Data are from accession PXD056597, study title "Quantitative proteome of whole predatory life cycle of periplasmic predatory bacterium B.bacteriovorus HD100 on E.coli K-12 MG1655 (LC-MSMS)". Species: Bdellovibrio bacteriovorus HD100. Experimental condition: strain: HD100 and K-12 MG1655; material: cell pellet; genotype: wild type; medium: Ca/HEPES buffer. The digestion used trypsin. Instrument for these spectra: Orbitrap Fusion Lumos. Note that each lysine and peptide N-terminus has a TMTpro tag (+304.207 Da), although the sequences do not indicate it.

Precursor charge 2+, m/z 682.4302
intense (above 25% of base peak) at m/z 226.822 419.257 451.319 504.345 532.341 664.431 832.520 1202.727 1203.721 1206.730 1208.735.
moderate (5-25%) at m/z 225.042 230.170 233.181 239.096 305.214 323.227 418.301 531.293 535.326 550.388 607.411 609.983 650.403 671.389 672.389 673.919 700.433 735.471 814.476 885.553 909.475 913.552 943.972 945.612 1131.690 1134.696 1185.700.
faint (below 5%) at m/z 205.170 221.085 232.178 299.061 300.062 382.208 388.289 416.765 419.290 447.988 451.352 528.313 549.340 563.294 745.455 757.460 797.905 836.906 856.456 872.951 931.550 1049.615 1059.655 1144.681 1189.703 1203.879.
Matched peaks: 305.214 intact tag; 382.208 int. PAGGV; 416.765 y6(2+); 419.257 b1; 451.319 y1; 504.345 a2; 532.341 b2; 550.388 y2; 607.411 y3; 664.431 y4; 673.919 prec-NH3(2+); 700.433 b4; 735.471 y5; 757.460 b5; 814.476 b6; 832.520 y6; 885.553 a7; 913.552 b7; 945.612 y7
ID: NLPAGGVK
ID confidence: 98%
Mods: only the fixed ones
Chemical formula: C49[13C]14H108N12[15N]4O16
Share of listed intensity explained: 49%
Bonds covered: 7 of 7
Protein: L-sorbosone dehydrogenase (Bd0814, Q6MPN4)
Protein positions: 239-246
Measured neutral mass: 1362.846 Da
Order not fixed by the main ion series: none